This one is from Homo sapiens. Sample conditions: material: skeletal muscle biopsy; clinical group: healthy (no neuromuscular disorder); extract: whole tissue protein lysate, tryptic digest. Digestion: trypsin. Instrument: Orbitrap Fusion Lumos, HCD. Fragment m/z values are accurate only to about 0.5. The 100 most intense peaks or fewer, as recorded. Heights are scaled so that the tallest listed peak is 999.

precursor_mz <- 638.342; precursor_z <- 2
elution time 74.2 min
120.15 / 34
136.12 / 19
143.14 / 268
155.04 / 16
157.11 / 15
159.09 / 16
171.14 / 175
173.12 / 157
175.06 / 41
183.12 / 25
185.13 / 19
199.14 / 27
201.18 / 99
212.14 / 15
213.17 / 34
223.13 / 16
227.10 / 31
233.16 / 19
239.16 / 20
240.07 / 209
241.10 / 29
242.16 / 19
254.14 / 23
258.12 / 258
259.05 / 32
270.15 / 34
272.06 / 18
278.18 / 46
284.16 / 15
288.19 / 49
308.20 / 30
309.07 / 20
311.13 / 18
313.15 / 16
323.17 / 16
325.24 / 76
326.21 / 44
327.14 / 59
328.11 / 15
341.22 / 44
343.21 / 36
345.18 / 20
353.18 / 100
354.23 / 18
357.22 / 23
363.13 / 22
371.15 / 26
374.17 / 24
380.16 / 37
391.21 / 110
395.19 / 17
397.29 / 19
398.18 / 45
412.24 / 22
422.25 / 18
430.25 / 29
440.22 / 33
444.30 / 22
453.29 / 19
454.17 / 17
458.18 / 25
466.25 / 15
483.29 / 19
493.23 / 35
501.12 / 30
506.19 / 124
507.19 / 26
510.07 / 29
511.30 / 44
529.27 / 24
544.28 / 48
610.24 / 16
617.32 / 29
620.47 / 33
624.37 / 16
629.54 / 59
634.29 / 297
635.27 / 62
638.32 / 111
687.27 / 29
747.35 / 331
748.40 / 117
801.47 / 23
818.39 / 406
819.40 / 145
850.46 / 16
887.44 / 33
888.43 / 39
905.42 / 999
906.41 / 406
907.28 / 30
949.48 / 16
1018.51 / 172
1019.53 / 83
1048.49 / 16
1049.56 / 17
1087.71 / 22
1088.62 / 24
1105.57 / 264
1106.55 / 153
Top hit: GLSLSALQDLCR - 0.99
Monoisotopic mass: 1274.6653 Da
Intensity explained: 72%
Bond coverage: 10 of 11
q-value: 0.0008
From protein: Troponin I, slow skeletal muscle (TNNI1, P19237)
Protein positions: 56-67
Protein's organism: Homo sapiens
Stretches of unproven order: G1-L2
Fragment assignments: a(2) 143.14, b(2) 171.14, y(1) 175.06, b(3)-18 240.07, b(3) 258.12, y(2) 278.18, a(4) 343.21, b(4)-18 353.18, b(4)-18 isotope 354.23, b(4) 371.15, y(3) 391.21, a(5) 430.25, b(5)-18 440.22, b(5) 458.18, y(4) 506.19, y(4) isotope 507.19, b(6)-18 511.30, b(6) 529.27, y(5)-17 617.32, y(5) 634.29, y(5) isotope 635.27, y(6) 747.35, y(6) isotope 748.40, y(7)-17 801.47, y(7) 818.39, y(7) isotope 819.40, y(8)-18 887.44, y(8)-17 888.43, y(8) 905.42, y(8) isotope 906.41, y(9) 1018.51, y(9) isotope 1019.53, y(10)-17 1088.62, y(10) 1105.57, y(10) isotope 1106.55